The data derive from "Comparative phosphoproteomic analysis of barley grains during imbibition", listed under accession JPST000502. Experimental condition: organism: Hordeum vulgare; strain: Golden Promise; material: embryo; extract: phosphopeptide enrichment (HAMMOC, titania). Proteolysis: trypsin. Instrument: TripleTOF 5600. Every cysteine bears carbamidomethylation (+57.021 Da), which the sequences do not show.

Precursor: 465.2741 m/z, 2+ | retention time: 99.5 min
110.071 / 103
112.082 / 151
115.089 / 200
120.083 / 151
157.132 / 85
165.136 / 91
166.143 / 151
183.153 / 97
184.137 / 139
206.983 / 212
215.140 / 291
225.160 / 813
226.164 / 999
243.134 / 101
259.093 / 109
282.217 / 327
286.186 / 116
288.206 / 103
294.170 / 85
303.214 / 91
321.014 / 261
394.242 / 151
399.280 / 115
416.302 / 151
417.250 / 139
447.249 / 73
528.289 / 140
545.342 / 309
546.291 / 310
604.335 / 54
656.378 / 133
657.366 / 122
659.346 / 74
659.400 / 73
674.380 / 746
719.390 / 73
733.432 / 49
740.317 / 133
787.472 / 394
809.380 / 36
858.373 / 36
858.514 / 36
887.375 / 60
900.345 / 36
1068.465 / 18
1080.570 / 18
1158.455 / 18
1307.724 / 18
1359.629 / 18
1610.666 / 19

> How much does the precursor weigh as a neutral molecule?
928.534 Da, calculated as (m/z − 1.00728) × 2.

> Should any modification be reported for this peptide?
No, none.

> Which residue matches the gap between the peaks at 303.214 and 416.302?
With a residue mass of 113.084, leucine or isoleucine (L/I) matches the gap of 113.088.

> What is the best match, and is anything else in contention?
AALEELRK [firm, 99%]

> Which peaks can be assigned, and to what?
115.089 is a2, 286.186 is y2-NH3, 303.214 is y2, 394.242 is y6²⁺, 399.280 is y3-NH3, 416.302 is y3, 545.342 is y4, 656.378 is y5-H2O, 657.366 is y5-NH3, 674.380 is y5, 787.472 is y6, 858.514 is y7

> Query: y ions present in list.
y2, y3, y4, y5, y6 and y7.

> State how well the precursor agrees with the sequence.
Computed m/z 465.2744, giving -0.6 ppm error.

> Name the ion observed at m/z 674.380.
m/z 674.380 = y5; the last 5 residues (EELRK), charge 1+.